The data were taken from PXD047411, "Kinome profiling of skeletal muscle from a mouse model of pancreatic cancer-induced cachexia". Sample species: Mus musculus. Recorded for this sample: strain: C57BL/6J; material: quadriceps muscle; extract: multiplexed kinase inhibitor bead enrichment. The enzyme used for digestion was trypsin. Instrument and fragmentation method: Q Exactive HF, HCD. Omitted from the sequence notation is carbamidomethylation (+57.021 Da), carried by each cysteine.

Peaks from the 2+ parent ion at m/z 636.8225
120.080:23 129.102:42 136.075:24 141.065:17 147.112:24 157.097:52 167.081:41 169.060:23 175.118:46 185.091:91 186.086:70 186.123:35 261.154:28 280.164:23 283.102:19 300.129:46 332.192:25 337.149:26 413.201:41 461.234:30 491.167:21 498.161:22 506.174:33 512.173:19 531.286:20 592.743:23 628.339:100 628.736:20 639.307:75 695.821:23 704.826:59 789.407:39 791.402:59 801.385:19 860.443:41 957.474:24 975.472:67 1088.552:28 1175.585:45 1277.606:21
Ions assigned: y1 at 147.112, y2 at 261.154, y3 at 332.192, y4 at 461.234, y8 at 789.407, y9 at 860.443, y10 at 975.472, y11 at 1088.552, y12 at 1175.585, b2 at 185.091, b4 at 413.201, y1-H2O at 129.102, b2-H2O at 167.081, b3-H2O at 280.164, a2 at 157.097, internal AN at 186.086
Rank 1: PSLDAGSAIEANK - 0.99
Modified residues: none
Calculated mass: 1271.6357 Da
Precursor mass error: -4.2 ppm
Backbone bonds with an ion: 9 of 12
Protein: Isoform 2 of Sarcalumenin (Srl, Q7TQ48-1)
Location: 316-328
Organism: Mus musculus
Neutral mass: 1271.630 Da
Residues the ladder does not order: G6-I9